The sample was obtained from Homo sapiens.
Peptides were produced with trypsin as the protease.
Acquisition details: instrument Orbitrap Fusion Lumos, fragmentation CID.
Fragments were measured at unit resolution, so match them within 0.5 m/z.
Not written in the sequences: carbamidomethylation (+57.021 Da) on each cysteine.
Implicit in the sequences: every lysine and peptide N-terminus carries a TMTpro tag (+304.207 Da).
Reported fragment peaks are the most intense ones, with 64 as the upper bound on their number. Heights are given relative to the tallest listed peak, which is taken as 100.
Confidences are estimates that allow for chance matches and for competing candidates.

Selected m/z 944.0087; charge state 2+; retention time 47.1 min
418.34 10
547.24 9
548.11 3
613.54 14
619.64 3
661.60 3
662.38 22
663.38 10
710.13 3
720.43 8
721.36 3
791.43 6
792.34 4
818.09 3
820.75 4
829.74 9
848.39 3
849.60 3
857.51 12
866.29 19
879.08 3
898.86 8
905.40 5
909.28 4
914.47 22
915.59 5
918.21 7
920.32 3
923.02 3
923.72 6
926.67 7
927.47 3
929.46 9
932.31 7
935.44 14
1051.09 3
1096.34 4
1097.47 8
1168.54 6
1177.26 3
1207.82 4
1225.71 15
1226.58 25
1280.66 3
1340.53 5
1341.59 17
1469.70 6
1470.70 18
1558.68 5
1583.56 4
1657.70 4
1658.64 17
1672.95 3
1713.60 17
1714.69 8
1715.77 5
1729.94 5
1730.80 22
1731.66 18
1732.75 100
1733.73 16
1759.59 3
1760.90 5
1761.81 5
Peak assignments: 720.43: y3 +LKR, 849.60: y4 +E, 1225.71: y7 +ECS, 613.54: y7(2+), 1469.70: y9 +ED, 418.34: b1 +L, 547.24: b2 +E, 662.38: b3 +D, 791.43: b4 +E, 1280.66: b8, 548.11: b2 isotope, 663.38: b3 isotope, 721.36: y3 isotope, 792.34: b4 isotope
Peptide call: LEDECSELKR
Reliability: 0.99
Modifications: only the fixed ones
Formula: C67[13C]14H137N17[15N]4O27S
Calculated mass: 1886.0065 Da
Precursor error: -1.9 ppm
Matched intensity: 19%
Bond coverage: 7 of 9
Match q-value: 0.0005
Protein: Myosin-7 (MYH7, P12883)
Protein positions: 943-952
Measured neutral mass: 1886.003 Da
Order not fixed by the main ion series: C5-S6, K9-R10